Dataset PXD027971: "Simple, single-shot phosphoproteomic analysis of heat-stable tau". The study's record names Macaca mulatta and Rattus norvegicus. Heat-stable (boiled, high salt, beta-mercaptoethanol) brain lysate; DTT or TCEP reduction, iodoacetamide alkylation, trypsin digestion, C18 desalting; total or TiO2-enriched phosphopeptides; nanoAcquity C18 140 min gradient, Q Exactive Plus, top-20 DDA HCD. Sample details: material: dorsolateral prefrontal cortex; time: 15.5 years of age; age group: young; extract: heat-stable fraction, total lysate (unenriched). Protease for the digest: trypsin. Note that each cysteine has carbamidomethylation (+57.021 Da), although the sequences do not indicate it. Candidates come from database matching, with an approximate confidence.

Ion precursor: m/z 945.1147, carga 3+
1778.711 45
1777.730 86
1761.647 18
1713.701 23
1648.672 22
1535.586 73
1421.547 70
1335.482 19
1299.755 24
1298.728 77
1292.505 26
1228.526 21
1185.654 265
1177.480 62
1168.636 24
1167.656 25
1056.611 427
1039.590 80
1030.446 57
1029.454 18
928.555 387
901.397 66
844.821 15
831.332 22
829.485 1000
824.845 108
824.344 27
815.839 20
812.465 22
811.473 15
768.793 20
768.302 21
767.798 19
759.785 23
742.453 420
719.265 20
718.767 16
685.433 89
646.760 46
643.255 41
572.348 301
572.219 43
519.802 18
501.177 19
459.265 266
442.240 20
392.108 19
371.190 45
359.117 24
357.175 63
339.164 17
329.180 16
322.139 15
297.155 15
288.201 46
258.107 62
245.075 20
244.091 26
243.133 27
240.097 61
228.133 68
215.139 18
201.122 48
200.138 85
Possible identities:
  VTNDAREN[Deamidated]EM[Oxidation]DENLEQVSGIIGNLR: 85%
Modifications: deamidation on N8 and oxidation on M10
Share of listed intensity explained: 92%
Precursor neutral mass: 2832.322 Da
Order taken from the database: V1-T2, N3-N8, G22-N23, L24-R25
Annotation: {"internal NL-CO": 200.138, "b2": 201.122, "internal LE-CO": 215.139, "internal NL": 228.133, "internal EQ-H2O": 240.097, "internal LE": 243.133, "internal EN": 244.091, "internal EN[Deamidated]": 245.075, "internal EQ": 258.107, "y2": 288.201, "b3-H2O": 297.155, "internal ENL-H2O": 339.164, "internal ENL": 357.175, "internal DEN": 359.117, "internal LEQ": 371.190, "internal N[Deamidated]EM[Oxidation]": 392.108, "y4-NH3": 442.240, "y4": 459.265, "y10-H2O²⁺": 519.802, "y5": 572.348, "b11²⁺": 646.760, "y6": 685.433, "y7": 742.453, "b13-NH3²⁺": 759.785, "b13²⁺": 768.302, "y8-H2O": 811.473, "y8-NH3": 812.465, "b14-H2O²⁺": 815.839, "b14²⁺": 824.845, "y8": 829.485, "b8": 901.397, "y9": 928.555, "b9": 1030.446, "y10-NH3": 1039.590, "y10": 1056.611, "y11-H2O": 1167.656, "y11-NH3": 1168.636, "b10": 1177.480, "y11": 1185.654, "b11": 1292.505, "y12": 1298.728, "b12": 1421.547, "b13": 1535.586, "b14": 1648.672, "b15": 1777.730}